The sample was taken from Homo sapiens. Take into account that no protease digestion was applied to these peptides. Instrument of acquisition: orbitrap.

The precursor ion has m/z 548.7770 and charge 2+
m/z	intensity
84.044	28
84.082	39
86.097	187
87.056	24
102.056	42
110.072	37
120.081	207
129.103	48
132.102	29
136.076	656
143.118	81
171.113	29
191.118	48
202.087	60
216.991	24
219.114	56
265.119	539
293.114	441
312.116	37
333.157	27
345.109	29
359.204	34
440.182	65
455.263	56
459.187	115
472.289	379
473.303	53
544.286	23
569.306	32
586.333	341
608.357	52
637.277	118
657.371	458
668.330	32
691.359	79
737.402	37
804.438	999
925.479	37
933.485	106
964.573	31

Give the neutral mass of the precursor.
Neutral mass: 1095.539 Da; formula: (m/z − 1.00728) × 2.

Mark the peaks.
y(7) at 804.438; imm(Y) at 136.076; a(2) at 265.119; y(6) at 657.371; b(2) at 293.114; y(4) at 472.289; y(5) at 586.333; imm(F) at 120.081; imm(L/I) at 86.097; y(8) at 933.485; b(3) at 440.182; int. FA at 219.114; y(4)-NH3 at 455.263; int. FA-CO at 191.118; imm(E) at 102.056; y(5)-NH3 at 569.306; y(1) at 132.102; imm(E-H2O) at 84.044; int. FAN at 333.157; imm(N) at 87.056

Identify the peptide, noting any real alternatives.
* YEFANPSRL | near certain